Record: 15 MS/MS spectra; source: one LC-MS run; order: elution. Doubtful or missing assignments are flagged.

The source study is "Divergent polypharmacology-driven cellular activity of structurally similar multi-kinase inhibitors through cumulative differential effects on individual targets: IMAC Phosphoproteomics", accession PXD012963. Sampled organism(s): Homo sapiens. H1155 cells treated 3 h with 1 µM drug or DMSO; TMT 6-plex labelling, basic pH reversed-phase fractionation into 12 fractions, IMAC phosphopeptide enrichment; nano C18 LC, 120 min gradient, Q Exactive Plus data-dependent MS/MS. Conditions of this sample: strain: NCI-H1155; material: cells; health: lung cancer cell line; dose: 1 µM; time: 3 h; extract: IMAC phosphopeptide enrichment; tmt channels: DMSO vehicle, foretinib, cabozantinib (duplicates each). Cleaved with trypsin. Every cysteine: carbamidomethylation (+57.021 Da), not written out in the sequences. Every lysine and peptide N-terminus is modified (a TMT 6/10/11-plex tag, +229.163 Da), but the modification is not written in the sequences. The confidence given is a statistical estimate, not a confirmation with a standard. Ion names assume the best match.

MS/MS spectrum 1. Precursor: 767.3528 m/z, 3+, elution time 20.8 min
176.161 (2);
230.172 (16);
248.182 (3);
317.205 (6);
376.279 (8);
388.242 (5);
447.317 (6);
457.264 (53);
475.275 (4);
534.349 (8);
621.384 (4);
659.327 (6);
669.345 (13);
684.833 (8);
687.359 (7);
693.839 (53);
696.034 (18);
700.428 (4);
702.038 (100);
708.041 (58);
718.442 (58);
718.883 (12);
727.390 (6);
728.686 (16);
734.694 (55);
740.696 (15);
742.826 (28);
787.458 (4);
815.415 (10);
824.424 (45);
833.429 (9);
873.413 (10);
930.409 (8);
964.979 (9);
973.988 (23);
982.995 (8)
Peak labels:
376.279: y1 +K
447.317: y2 +A
534.349: y3 +S
621.384: y4 +S
718.442: y5 +P
873.413: y13²⁺
317.205: b1 +S
388.242: b2 +A
700.428: y5-H2O
787.458: y6-H3PO4
824.424: y13-H3PO4²⁺
457.264: b3-H3PO4
669.345: b5-H3PO4
659.327: b10-H3PO4²⁺
742.826: b11-H3PO4²⁺
734.694: parent-H3PO4³⁺
230.172: intact tag
Ranked matches:
- SAS[Phospho]PDYNRTNS[Phospho]PSSAK: 0.95
Chemical formula: C84[13C]8H150N24[15N]2O38P2

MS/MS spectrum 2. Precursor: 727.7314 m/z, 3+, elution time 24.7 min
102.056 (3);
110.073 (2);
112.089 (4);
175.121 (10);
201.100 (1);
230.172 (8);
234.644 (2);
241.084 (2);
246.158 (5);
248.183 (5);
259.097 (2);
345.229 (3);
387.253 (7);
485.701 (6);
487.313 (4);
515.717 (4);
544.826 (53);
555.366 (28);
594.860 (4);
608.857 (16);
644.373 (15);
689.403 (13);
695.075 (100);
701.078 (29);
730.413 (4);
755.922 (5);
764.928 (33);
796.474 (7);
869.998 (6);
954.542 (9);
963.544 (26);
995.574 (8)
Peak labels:
175.121: y1 +R
246.158: y2 +A
345.229: y3 +V
555.366: y5 +PI
387.253: b3²⁺ +GKE
487.313: b5²⁺ +LS
544.826: b6²⁺ +D
608.857: b7²⁺ +Q
644.373: b8²⁺ +A
730.413: b10²⁺ +TA
796.474: y8-H3PO4
995.574: y10-H3PO4
764.928: b11-H3PO4²⁺
869.998: b13-H3PO4²⁺
695.075: parent-H3PO4³⁺
102.056: Imm-E
112.089: Imm-R-NH3
230.172: intact tag
Ranked matches:
- GKELSDQATAS[Phospho]PIVAR: 0.98
Chemical formula: C85[13C]8H160N23[15N]2O32P

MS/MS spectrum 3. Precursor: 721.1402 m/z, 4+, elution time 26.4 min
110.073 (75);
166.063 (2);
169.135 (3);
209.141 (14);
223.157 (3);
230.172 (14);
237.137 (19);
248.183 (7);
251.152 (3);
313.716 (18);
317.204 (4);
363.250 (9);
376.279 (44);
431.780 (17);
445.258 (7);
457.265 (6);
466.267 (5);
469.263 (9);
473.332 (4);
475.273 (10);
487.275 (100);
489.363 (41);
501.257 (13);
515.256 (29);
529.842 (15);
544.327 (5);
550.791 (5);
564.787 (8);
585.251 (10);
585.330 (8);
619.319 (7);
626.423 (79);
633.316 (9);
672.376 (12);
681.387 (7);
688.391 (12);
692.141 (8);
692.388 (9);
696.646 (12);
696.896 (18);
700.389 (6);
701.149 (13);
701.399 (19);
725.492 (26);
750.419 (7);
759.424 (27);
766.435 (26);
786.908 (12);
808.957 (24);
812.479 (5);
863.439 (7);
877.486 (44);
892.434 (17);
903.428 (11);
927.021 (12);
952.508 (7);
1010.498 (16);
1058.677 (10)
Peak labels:
376.279: y1 +K
489.363: y2 +I
626.423: y3 +H
313.716: y3²⁺
725.492: y4 +V
363.250: y4²⁺
431.780: y5²⁺ +H
1058.677: y7 +PV
529.842: y7²⁺
759.424: y11²⁺
808.957: y12²⁺ +V
877.486: y13²⁺ +H
585.330: y13³⁺
927.021: y14²⁺ +V
766.435: y18³⁺
317.204: b1 +S
585.251: b3 +ST[Phospho]
515.256: b7²⁺
564.787: b8²⁺ +V
633.316: b9²⁺ +H
1010.498: b16²⁺
750.419: y11-H2O²⁺
487.275: b3-H3PO4
681.387: b5-H3PO4
466.267: b7-H3PO4²⁺
903.428: b14-H2O²⁺
696.646: parent-H3PO4⁴⁺
209.141: internal HV-CO
223.157: internal LH-CO
237.137: internal HV
251.152: internal LH
445.258: internal PPLH
544.327: internal PPLHV
110.073: Imm-H
230.172: intact tag
696.896: parent-H3PO4⁴⁺ M+1
Ranked matches:
- SST[Phospho]PPLHVHVDENTPVHVHIK: 0.60
- SS[Phospho]TPPLHVHVDENTPVHVHIK: 0.40

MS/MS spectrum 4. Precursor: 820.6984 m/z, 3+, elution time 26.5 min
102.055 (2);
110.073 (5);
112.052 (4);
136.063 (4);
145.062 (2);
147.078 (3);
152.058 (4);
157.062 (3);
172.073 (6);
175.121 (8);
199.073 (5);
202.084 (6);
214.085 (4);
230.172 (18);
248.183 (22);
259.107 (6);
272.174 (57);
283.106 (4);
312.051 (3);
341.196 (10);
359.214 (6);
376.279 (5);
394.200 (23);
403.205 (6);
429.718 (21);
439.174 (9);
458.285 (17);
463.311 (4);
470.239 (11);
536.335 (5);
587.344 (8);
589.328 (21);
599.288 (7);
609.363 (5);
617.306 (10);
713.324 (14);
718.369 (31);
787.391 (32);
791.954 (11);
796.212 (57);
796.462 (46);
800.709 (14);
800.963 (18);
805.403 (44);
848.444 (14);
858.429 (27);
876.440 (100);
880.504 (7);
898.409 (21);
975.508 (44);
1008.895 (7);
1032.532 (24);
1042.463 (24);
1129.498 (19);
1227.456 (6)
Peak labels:
175.121: y1 +R
272.174: y2 +P
439.174: y3 +S[Phospho]
359.214: b1 +E
458.285: b2 +V
589.328: b3 +M
718.369: b4 +E
805.403: b5 +S
876.440: b6 +A
975.508: b7 +V
1032.532: b8 +G
341.196: y3-H3PO4
470.239: y4-H3PO4
599.288: y5-H3PO4
713.324: y6-H3PO4
898.409: y8-H3PO4
1042.463: y10-H3PO4
1129.498: y11-H3PO4
787.391: b5-H2O
858.429: b6-H2O
848.444: a6
145.062: internal SG
172.073: internal GN
202.084: internal NS
259.107: internal GNS
102.055: Imm-E
230.172: intact tag
Ranked matches:
- EVMESAVGNSSGSGQNEES[Phospho]PR: 0.99
Chemical formula: C91[13C]4H156N28[15N]O43PS

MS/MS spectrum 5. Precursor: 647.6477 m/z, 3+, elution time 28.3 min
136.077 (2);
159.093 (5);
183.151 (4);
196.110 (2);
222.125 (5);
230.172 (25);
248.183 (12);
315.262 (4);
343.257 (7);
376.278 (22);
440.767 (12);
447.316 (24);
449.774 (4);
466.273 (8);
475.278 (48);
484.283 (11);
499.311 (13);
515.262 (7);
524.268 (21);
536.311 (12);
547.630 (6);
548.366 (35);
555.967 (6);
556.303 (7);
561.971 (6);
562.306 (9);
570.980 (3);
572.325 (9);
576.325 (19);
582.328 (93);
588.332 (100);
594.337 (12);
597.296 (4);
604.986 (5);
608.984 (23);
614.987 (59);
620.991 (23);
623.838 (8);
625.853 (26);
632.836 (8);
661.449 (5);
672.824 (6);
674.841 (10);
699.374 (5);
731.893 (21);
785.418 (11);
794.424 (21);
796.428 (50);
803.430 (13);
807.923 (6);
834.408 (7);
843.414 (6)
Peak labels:
376.278: y1 +K
536.311: y2 +C
699.374: y3 +Y
796.428: y4 +P
672.824: y9²⁺
343.257: b1 +L
623.838: y9-H3PO4²⁺
499.311: b3-H3PO4
440.767: b7-H3PO4²⁺
524.268: b8-H3PO4²⁺
315.262: a1
614.987: parent-H3PO4³⁺
136.077: Imm-Y
230.172: intact tag
Ranked matches:
- LSS[Phospho]AGPRS[Phospho]PYCK: 0.70
- LS[Phospho]SAGPRS[Phospho]PYCK: 0.30

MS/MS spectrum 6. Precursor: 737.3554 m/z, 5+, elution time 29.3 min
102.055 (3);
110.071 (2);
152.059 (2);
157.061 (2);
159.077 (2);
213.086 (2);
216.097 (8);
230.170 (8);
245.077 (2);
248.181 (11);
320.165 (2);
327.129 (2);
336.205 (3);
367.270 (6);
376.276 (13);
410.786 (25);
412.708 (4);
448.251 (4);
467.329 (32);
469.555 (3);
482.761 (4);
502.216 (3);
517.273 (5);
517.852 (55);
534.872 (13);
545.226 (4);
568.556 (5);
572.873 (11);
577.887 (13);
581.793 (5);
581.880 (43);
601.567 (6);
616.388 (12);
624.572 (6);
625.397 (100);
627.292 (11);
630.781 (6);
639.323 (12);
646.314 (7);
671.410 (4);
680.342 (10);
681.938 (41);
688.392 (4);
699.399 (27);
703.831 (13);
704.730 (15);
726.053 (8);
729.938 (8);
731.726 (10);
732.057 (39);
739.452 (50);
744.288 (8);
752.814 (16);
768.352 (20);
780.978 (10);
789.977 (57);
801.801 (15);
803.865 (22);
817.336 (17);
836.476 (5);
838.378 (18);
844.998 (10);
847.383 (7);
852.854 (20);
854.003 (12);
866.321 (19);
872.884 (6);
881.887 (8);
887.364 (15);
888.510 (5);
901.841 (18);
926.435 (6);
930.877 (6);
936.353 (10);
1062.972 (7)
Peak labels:
376.276: y1 +K
367.270: y2²⁺ +K
410.786: y3²⁺ +S
467.329: y4²⁺ +I
517.852: y5²⁺ +T
581.880: y6²⁺ +Q
625.397: y7²⁺ +S
681.938: y8²⁺ +L
739.452: y9²⁺ +D
789.977: y10²⁺ +T
854.003: y11²⁺ +Q
336.205: b4²⁺
448.251: b6²⁺ +SH
744.288: b10²⁺
801.801: b11²⁺ +D
534.872: b11³⁺
866.321: b12²⁺ +E
577.887: b12³⁺
901.841: b13²⁺ +A
601.567: b13³⁺
572.873: y6-H2O²⁺
616.388: y7-H2O²⁺
780.978: y10-H2O²⁺
844.998: y11-H2O²⁺
888.510: y12-H2O²⁺
482.761: b7-H3PO4²⁺
630.781: b9-H3PO4²⁺
752.814: b11-H3PO4²⁺
817.336: b12-H3PO4²⁺
852.854: b13-H3PO4²⁺
936.353: b14-H2O²⁺
159.077: internal AS
216.097: internal SQ
245.077: internal ED
102.055: Imm-E
110.071: Imm-H
230.170: intact tag
Ranked matches:
- GLRDSHS[Phospho]S[Phospho]EEDEASSQTDLSQTISKK: 0.75
- GLRDS[Phospho]HSS[Phospho]EEDEASSQTDLSQTISKK: 0.20

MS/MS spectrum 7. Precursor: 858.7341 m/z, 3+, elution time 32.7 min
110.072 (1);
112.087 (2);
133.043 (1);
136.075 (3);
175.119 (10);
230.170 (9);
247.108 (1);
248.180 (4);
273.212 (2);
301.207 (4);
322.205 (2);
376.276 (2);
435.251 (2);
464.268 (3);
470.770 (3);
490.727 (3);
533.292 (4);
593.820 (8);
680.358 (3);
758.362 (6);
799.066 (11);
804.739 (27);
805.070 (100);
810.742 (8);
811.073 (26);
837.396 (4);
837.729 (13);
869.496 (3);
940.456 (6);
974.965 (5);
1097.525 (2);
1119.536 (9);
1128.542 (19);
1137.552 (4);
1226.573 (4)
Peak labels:
175.119: y1 +R
322.205: y5²⁺
869.496: y7 +PE
435.251: y7²⁺
470.770: y8²⁺ +A
301.207: b1 +A
464.268: b2 +Y
533.292: b3-H3PO4
680.358: b4-H3PO4
1097.525: b8-H3PO4
1226.573: b9-H3PO4
273.212: a1
837.396: parent-CH4SO³⁺
112.087: Imm-R-NH3
133.043: Imm-C(cam)
136.075: Imm-Y
230.170: intact tag
Ranked matches:
- AYS[Phospho]FCGTVEYM[Oxidation]APEVVNRR: 0.85
Chemical formula: C106[13C]4H170N28[15N]O36PS2

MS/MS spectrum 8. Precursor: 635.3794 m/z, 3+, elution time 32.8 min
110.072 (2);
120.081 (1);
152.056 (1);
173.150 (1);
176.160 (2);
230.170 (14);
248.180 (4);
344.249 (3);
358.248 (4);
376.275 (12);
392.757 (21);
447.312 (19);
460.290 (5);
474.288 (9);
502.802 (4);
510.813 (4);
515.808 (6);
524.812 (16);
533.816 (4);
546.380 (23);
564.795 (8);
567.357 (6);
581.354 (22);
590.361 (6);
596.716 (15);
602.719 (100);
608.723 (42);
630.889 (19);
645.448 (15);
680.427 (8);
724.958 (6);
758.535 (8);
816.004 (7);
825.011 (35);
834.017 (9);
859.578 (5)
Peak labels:
376.275: y1 +K
447.312: y2 +A
546.380: y3 +V
645.448: y4 +V
758.535: y5 +L
859.578: y6 +T
358.248: b2²⁺ +QK
724.958: y9-H3PO4²⁺
392.757: b3-H3PO4²⁺
474.288: b4-H3PO4²⁺
524.812: b5-H3PO4²⁺
564.795: b5-H2O²⁺
581.354: b6-H3PO4²⁺
630.889: b7-H3PO4²⁺
680.427: b8-H3PO4²⁺
602.719: parent-H3PO4³⁺
230.170: intact tag
Ranked matches:
- QKS[Phospho]YTLVVAK: 0.99
Chemical formula: C76[13C]12H150N16[15N]3O24P

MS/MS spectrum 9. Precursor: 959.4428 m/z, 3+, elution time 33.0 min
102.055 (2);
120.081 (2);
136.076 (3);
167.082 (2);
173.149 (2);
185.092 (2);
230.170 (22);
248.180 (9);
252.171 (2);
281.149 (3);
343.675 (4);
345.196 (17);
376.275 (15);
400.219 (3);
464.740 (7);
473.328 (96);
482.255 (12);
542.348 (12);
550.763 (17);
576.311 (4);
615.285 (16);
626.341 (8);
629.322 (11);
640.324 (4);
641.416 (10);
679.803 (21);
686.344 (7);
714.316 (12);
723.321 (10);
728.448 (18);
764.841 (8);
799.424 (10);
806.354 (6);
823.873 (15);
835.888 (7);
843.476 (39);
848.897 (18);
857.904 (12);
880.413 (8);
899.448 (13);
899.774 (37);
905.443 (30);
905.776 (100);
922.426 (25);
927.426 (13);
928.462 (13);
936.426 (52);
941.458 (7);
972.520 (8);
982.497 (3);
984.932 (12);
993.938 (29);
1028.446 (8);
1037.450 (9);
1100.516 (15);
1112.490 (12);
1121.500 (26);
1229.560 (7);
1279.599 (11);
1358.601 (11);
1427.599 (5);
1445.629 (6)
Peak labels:
376.275: y1 +K
473.328: y2 +P
640.324: y3 +S[Phospho]
941.458: y6 +DSV
345.196: b1 +D
482.255: b2 +H
629.322: b3 +F
686.344: b4 +G
343.675: b4²⁺
799.424: b5 +L
400.219: b5²⁺
928.462: b6 +E
464.740: b6²⁺
1100.516: b8 +GD
550.763: b8²⁺
1229.560: b9 +E
615.285: b9²⁺
1358.601: b10 +E
679.803: b10²⁺
1445.629: b11 +S
723.321: b11²⁺
542.348: y3-H3PO4
641.416: y4-H3PO4
728.448: y5-H3PO4
843.476: y6-H3PO4
972.520: y7-H3PO4
714.316: b11-H2O²⁺
764.841: b12-H2O²⁺
102.055: Imm-E
120.081: Imm-F
230.170: intact tag
Ranked matches:
- DHFGLEGDEESTM[Oxidation]LEDSVS[Phospho]PK: 0.99
Chemical formula: C113[13C]8H189N26[15N]2O48PS

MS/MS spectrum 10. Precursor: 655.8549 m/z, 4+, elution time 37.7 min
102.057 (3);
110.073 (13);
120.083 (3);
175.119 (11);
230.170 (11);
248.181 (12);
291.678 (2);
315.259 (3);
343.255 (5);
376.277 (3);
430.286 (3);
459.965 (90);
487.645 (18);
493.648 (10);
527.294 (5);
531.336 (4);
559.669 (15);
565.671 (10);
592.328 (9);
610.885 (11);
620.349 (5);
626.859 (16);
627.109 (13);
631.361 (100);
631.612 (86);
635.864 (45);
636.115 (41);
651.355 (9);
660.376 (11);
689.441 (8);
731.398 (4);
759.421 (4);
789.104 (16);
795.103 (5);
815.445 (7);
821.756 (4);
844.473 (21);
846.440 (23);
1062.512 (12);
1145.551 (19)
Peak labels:
175.119: y1 +R
689.441: y7²⁺
459.965: y7³⁺
592.328: y10³⁺ +TDT[Phospho]
343.255: b1 +L
430.286: b2 +S
531.336: b3 +T
660.376: b4 +E
846.440: b6 +AD
1062.512: b8 +TD
1145.551: b9-H3PO4
315.259: a1
631.361: parent-H3PO4⁴⁺
651.355: parent-H2O⁴⁺
120.083: Imm-F
230.170: intact tag
631.612: parent-H3PO4⁴⁺ M+1
Ranked matches:
- LSTEADTDT[Phospho]PKKLMFR: 0.95
Chemical formula: C104[13C]12H194N24[15N]3O36PS

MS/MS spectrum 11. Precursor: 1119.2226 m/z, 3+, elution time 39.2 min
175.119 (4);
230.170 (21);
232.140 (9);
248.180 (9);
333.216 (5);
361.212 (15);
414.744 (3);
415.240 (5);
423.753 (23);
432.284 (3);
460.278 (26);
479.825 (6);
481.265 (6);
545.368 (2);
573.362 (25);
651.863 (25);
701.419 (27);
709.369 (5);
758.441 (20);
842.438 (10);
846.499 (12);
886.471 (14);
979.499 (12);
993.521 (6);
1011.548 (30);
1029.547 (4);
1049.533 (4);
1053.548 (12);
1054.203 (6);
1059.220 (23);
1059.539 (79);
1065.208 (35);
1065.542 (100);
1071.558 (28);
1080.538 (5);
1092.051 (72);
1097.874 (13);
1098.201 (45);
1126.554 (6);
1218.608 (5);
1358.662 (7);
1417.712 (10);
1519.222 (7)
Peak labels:
175.119: y1 +R
232.140: y2 +G
846.499: y5 +QKE
423.753: y5²⁺
481.265: y6²⁺ +D
651.863: y9²⁺ +VLE
709.369: y10²⁺ +D
361.212: b1 +M
460.278: b2 +V
573.362: b3 +I
701.419: b4 +Q
758.441: b5 +G
414.744: y5-H2O²⁺
415.240: y5-NH3²⁺
1011.548: b8-H3PO4
333.216: a1
432.284: a2
545.368: a3
1097.874: parent-CH4SO³⁺
230.170: intact tag
1098.201: parent-CH4SO³⁺ M+1
Ranked matches:
- MVIQGPSS[Phospho]PQGEAM[Oxidation]VTDVLEDQKEGR: 0.45
- MVIQGPSSPQGEAM[Oxidation]VT[Phospho]DVLEDQKEGR: 0.30
- MVIQGPS[Phospho]SPQGEAM[Oxidation]VTDVLEDQKEGR: 0.15

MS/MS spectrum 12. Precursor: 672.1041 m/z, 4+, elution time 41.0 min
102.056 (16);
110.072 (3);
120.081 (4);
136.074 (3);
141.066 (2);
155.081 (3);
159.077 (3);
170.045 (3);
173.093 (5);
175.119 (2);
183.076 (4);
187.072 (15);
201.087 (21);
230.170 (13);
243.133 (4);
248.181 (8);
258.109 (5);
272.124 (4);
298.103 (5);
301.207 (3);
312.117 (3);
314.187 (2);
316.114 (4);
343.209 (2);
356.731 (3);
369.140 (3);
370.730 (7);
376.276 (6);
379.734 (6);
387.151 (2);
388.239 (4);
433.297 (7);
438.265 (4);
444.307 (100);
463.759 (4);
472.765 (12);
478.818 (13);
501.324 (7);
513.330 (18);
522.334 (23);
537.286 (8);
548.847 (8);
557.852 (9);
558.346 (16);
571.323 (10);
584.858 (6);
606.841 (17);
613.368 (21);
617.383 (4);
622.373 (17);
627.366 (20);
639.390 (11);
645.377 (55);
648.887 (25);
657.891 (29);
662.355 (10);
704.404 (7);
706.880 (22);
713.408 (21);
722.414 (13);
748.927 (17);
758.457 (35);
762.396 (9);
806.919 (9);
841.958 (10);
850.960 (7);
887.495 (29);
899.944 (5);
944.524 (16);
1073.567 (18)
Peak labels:
376.276: y1 +K
433.297: y2 +G
444.307: y4²⁺ +PK
571.323: y6²⁺ +SS[Phospho]
606.841: y7²⁺ +A
706.880: y9²⁺ +AE
806.919: y11²⁺ +AE
899.944: y13²⁺ +GE
301.207: b1 +A
388.239: b2 +S
501.324: b3 +L
558.346: b4 +G
645.377: b5 +S
758.457: b6 +L
887.495: b7 +E
944.524: b8 +G
1073.567: b9 +E
478.818: y5-H3PO4²⁺
522.334: y6-H3PO4²⁺
557.852: y7-H3PO4²⁺
622.373: y8-H3PO4²⁺
662.355: y8-H2O²⁺
657.891: y9-H3PO4²⁺
722.414: y10-H3PO4²⁺
762.396: y10-H2O²⁺
850.960: y13-H3PO4²⁺
627.366: b5-H2O
617.383: a5
141.066: internal AS-H2O
159.077: internal AS
173.093: internal EA-CO
183.076: internal EA-H2O
187.072: internal EG
201.087: internal EA
243.133: internal LE
258.109: internal GEA
272.124: internal AEA
298.103: internal EGE-H2O
316.114: internal EGE
387.151: internal EGEA
102.056: Imm-E
230.170: intact tag
Ranked matches:
- ASLGSLEGEAEAEASS[Phospho]PKGK: 0.95
Chemical formula: C103[13C]12H193N25[15N]3O42P

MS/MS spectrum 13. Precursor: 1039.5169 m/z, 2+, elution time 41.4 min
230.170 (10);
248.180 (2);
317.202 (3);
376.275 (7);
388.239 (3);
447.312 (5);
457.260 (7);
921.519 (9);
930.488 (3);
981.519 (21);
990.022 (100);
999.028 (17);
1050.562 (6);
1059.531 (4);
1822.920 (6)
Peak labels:
376.275: y1 +K
447.312: y2 +A
921.519: y7
1050.562: y8 +E
317.202: b1 +S
388.239: b2 +A
457.260: b3-H3PO4
930.488: b7-H3PO4
1059.531: b8-H3PO4
230.170: intact tag
Ranked matches:
- SAS[Phospho]SSWLEGTSTQAK: 0.75
- SASS[Phospho]SWLEGTSTQAK: 0.15
- SASSS[Phospho]WLEGTSTQAK: 0.10

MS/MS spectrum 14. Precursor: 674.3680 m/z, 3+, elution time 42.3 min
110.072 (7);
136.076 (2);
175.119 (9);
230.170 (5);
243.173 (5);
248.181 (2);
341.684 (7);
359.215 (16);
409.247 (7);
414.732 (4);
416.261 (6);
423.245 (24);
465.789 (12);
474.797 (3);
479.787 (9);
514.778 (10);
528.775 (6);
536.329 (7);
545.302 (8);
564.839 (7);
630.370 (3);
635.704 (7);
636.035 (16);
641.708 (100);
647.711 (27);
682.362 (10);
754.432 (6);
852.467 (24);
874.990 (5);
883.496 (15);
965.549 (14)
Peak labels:
175.119: y1 +R
416.261: y3 +QL
545.302: y4 +E
682.362: y5 +H
341.684: y5²⁺
852.467: y7 +GL
965.549: y8 +L
243.173: b2²⁺ +VR
528.775: b6²⁺
359.215: b4-H3PO4²⁺
423.245: b5-H3PO4²⁺
479.787: b6-H3PO4²⁺
536.329: b7-H3PO4²⁺
564.839: b8-H3PO4²⁺
754.432: b11-H3PO4²⁺
641.708: parent-H3PO4³⁺
110.072: Imm-H
136.076: Imm-Y
230.170: intact tag
Ranked matches:
- VRYS[Phospho]QLLGLHEQLR: 0.99
Chemical formula: C84[13C]4H147N25[15N]O26P

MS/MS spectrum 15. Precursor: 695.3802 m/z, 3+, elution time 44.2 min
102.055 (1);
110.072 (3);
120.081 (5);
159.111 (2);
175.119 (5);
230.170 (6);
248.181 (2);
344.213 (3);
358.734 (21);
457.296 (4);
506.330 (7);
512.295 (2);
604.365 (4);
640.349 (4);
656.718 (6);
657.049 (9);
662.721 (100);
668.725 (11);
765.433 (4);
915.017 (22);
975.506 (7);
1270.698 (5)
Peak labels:
175.119: y1 +R
358.734: y4²⁺ +PSK
344.213: b1 +N
457.296: b2 +L
604.365: b3 +F
975.506: b6 +NQE
506.330: y7-H3PO4²⁺
765.433: y11-H3PO4²⁺
1270.698: b9-H3PO4
662.721: parent-H3PO4³⁺
102.055: Imm-E
120.081: Imm-F
230.170: intact tag
Ranked matches:
- NLFNQELLS[Phospho]PSKR: 0.98
Chemical formula: C84[13C]8H153N22[15N]2O28P